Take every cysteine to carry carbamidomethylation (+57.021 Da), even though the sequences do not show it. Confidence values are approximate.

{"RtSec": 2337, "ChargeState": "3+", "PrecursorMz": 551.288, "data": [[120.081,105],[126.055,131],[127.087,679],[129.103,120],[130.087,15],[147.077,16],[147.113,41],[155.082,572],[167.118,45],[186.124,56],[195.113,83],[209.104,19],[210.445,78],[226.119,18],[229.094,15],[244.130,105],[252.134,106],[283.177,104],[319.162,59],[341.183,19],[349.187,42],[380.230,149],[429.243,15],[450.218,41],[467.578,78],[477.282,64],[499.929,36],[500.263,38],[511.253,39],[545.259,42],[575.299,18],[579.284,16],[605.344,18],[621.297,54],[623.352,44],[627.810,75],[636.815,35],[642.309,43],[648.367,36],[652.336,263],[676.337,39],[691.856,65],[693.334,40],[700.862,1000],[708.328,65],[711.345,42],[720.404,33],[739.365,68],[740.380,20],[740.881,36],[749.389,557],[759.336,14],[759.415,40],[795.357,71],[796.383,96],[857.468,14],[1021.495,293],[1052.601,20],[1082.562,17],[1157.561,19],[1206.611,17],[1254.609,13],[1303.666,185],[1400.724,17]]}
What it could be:
1. GPPPPGKPQGPPPQ[Deamidated]GDK | 99%
Modifications: deamidation on Q14
Chemical formula: C74H114N20O23
Monoisotopic mass: 1650.8366 Da
Share of listed intensity explained: 82%
Bonds covered: 12 of 16
Identified fragments: 147.11 (y1), 319.16 (y3), 545.26 (y5), 642.31 (y6), 739.37 (y7), 796.38 (y8), 1021.50 (y10), 511.25 (y10^2+), 575.30 (y11^2+), 1206.61 (y12), 1303.67 (y13), 652.34 (y13^2+), 1400.72 (y14), 700.86 (y14^2+), 467.58 (y14^3+), 749.39 (y15^2+), 499.93 (y15^3+), 155.08 (b2), 252.13 (b3), 349.19 (b4), 129.10 (y1-H2O), 130.09 (y1-NH3), 244.13 (y2-H2O), 691.86 (y14-H2O^2+), 740.38 (y15-H2O^2+), 740.88 (y15-NH3^2+), 127.09 (a2), 167.12 (int. PP-CO), 186.12 (int. GK), 195.11 (int. PP), 226.12 (int. PQ), 283.18 (int. PGK), 380.23 (int. PPGK), 477.28 (int. PPPGK), 605.34 (int. PPGKPQ), 500.26 (y15^3+ iso1)

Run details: Sample organism: Homo sapiens. Sample details: material: stimulated saliva; extract: LysC and trypsin digest; method: nano-LC C18 reversed phase, Q Exactive HF, top12 DDA HCD. Tandem mass spectra were obtained by HCD.